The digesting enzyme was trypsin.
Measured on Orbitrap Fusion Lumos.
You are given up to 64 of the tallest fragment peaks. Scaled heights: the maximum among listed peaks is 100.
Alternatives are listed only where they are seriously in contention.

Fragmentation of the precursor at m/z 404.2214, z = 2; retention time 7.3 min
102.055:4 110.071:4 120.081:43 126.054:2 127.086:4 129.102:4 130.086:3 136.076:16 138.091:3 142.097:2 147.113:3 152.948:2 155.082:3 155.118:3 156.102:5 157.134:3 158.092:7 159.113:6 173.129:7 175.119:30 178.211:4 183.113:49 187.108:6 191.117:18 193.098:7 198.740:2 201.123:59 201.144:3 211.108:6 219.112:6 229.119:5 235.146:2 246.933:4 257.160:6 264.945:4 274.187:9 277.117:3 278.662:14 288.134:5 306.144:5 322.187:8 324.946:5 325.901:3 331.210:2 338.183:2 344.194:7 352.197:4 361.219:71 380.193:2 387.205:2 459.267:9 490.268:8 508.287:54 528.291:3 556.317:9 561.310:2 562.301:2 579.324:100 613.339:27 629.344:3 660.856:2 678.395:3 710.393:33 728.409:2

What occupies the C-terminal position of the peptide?
The residue is arginine (R).

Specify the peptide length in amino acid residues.
Length: 7 residues.

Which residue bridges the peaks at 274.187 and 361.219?
The peaks are 87.032 apart, matching serine (S) with residue mass 87.032.

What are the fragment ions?
579.324 y5, 361.219 y3, 201.123 a2, 508.287 y4, 120.081 F immonium, 175.119 y1, 191.117 AF-CO internal, 274.187 y2, 158.092 y1-NH3, 344.194 y3-NH3, 211.108 b2-H2O, 187.108 SV internal, 159.113 SV-CO internal, 257.160 y2-NH3, 219.112 AF internal, 306.144 AFS internal, 229.119 b2, 288.134 AFS-H2O internal, 102.055 a1, 678.395 y6, 562.301 y5-NH3, 561.310 y5-H2O

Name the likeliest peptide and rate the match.
  EVAFSVR (99%)

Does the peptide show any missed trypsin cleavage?
No missed sites.